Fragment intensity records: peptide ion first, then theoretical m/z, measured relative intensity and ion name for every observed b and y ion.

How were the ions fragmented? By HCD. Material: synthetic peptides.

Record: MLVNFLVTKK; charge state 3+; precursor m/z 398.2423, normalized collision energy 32
147.113[2639] y(1)
238.166[555] y(4) 2+
245.132[4721] b(2)
275.208[4721] y(2)
344.200[1528] b(3)
368.242[417] y(6) 2+
376.255[8193] y(3)
425.263[833] y(7) 2+
458.243[2084] b(4)
474.797[972] y(8) 2+
475.324[9999] y(4)
531.340[278] y(9) 2+
588.408[3750] y(5)
605.312[1389] b(5)
735.476[2917] y(6)
849.519[4167] y(7)
948.588[555] y(8)

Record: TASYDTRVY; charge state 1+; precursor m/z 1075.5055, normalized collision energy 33
173.092[100] b(2)
260.124[300] b(3)
437.251[200] y(3)
538.214[500] b(5)
538.298[9999] y(4)
653.325[200] y(5)
795.363[1600] b(7)
894.432[600] b(8)

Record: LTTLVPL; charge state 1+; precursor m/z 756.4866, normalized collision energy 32
215.139[5883] b(2)
229.155[9999] y(2)
316.187[7646] b(3)
328.223[2500] y(3)
429.271[6323] b(4)
528.339[2353] b(5)

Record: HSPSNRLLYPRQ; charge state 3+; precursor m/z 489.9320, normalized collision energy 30
147.076[200] y(1)
225.098[3701] b(2)
340.167[100] b(6) 2+
400.230[300] y(3)
534.783[200] b(9) 2+
563.294[300] y(4)
573.823[200] y(9) 2+
622.349[9999] y(10) 2+
665.865[5497] y(11) 2+
676.378[300] y(5)
789.462[200] y(6)

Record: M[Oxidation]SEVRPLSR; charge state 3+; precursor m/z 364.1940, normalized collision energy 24
175.119[300] y(1)
235.075[300] b(2)
236.648[800] y(4) 2+
262.151[600] y(2)
314.698[2099] y(5) 2+
364.117[300] b(3)
364.232[9999] y(6) 2+
375.235[300] y(3)
428.754[3200] y(7) 2+
472.270[4799] y(8) 2+

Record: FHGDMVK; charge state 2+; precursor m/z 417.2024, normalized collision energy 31
147.113[6201] y(1)
246.181[1899] y(2)
285.135[7402] b(2)
342.156[400] b(3)
343.668[9999] y(6) 2+
377.222[1700] y(3)
457.183[2600] b(4)
492.249[300] y(4)
549.270[5297] y(5)
588.224[2199] b(5)
686.329[1100] y(6)

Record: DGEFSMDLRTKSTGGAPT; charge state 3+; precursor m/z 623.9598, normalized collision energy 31
120.066[200] y(1)
173.056[2300] b(2)
217.118[9999] y(2)
288.155[200] y(3)
302.098[4399] b(3)
449.167[400] b(4)
536.199[200] b(5)
544.807[1000] y(11) 2+
602.320[300] y(12) 2+
667.840[800] y(13) 2+
711.356[3000] y(14) 2+
784.891[4199] y(15) 2+
827.380[400] b(16) 2+
849.412[600] y(16) 2+
877.923[100] y(17) 2+
1051.451[100] b(9)

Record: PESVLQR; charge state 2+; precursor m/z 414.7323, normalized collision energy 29
175.119[1000] y(1)
227.103[2500] b(2)
303.178[500] y(2)
314.135[800] b(3)
413.203[100] b(4)
416.262[1400] y(3)
515.330[1100] y(4)
602.362[9999] y(5)
731.405[7299] y(6)

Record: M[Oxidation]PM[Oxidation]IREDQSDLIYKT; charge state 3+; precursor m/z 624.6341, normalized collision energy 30
120.066[1100] y(1)
245.095[1200] b(2)
248.160[5097] y(2)
319.200[100] y(5) 2+
392.131[300] b(3)
411.224[3000] y(3)
453.196[900] b(7) 2+
517.226[700] b(8) 2+
524.308[1200] y(4)
560.742[300] b(9) 2+
618.255[9999] b(10) 2+
637.392[1000] y(5)
674.797[4599] b(11) 2+
684.344[500] y(11) 2+
731.339[700] b(12) 2+
740.886[700] y(12) 2+
752.419[400] y(6)
790.359[100] b(6)
814.403[1100] y(13) 2+
839.451[700] y(7)
862.930[1500] y(14) 2+
905.386[200] b(7)
967.509[200] y(8)
1235.503[700] b(10)
1348.587[800] b(11)
1461.671[300] b(12)

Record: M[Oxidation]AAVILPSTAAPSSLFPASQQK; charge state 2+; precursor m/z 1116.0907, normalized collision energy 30
219.080[6098] b(2)
275.171[200] y(2)
290.117[6801] b(3)
389.185[9999] b(4)
490.262[800] y(4)
502.269[7597] b(5)
561.299[200] y(5)
615.353[2800] b(6)
658.352[9701] y(6)
805.420[2800] y(7)
808.918[600] y(16) 2+
865.460[400] y(17) 2+
918.504[600] y(8)
971.523[200] b(10)
1005.536[800] y(9)
1042.560[100] b(11)
1092.568[400] y(10)
1189.621[6000] y(11)
1260.658[1999] y(12)
1331.695[900] y(13)
1432.743[600] y(14)
1519.775[400] y(15)
1616.828[6498] y(16)
1729.912[1200] y(17)
1842.996[400] y(18)

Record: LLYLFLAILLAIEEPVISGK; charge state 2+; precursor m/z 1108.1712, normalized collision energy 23
204.134[1600] y(2)
291.166[5200] y(3)
404.250[1100] y(4)
600.372[3401] y(6)
650.391[700] b(5)
729.414[5600] y(7)
763.475[1200] b(6)
834.512[3999] b(7)
858.457[6098] y(8)
947.596[6899] b(8)
971.541[8300] y(9)
1042.578[9999] y(10)
1060.681[6699] b(9)
1155.662[6298] y(11)
1173.765[4499] b(10)
1244.802[6498] b(11)
1268.746[3899] y(12)
1357.886[3200] b(12)
1381.830[1500] y(13)
1452.867[600] y(14)
1486.928[1500] b(13)
1615.971[500] b(14)

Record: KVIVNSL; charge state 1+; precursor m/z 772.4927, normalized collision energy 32
219.134[1100] y(2)
228.171[1400] b(2)
333.177[2300] y(3)
341.255[6498] b(3)
432.245[1700] y(4)
440.323[9999] b(4)
545.329[1700] y(5)
554.366[1700] b(5)
641.398[2400] b(6)

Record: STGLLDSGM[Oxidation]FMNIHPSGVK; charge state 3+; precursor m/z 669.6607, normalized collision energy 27
147.113[1300] y(1)
189.087[1899] b(2)
246.108[3300] b(3)
303.203[500] y(3)
359.193[3300] b(4)
369.219[3401] y(7) 2+
472.277[1899] b(5)
487.287[5000] y(5)
565.295[500] y(10) 2+
587.304[500] b(6)
624.346[2600] y(6)
638.812[400] y(11) 2+
667.323[2199] y(12) 2+
710.839[4399] y(13) 2+
768.353[9999] y(14) 2+
824.895[9999] y(15) 2+
851.473[1800] y(8)
881.437[1800] y(16) 2+
909.948[3899] y(17) 2+
982.514[1500] y(9)
1129.582[1300] y(10)

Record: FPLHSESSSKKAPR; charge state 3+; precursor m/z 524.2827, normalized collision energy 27
175.119[392] y(1)
236.156[392] y(4) 2+
245.128[2354] b(2)
300.203[392] y(5) 2+
343.209[981] y(3)
343.719[196] y(6) 2+
358.213[1177] b(3)
387.235[392] y(7) 2+
430.751[1570] y(8) 2+
471.304[1961] y(4)
495.271[1766] b(4)
538.788[5493] y(10) 2+
550.772[392] b(10) 2+
607.318[9999] y(11) 2+
614.820[588] b(11) 2+
663.860[9807] y(12) 2+
711.346[196] b(6)
712.386[3139] y(13) 2+
860.495[196] y(8)
885.410[392] b(8)
972.442[392] b(9)
1076.569[392] y(10)
1100.537[196] b(10)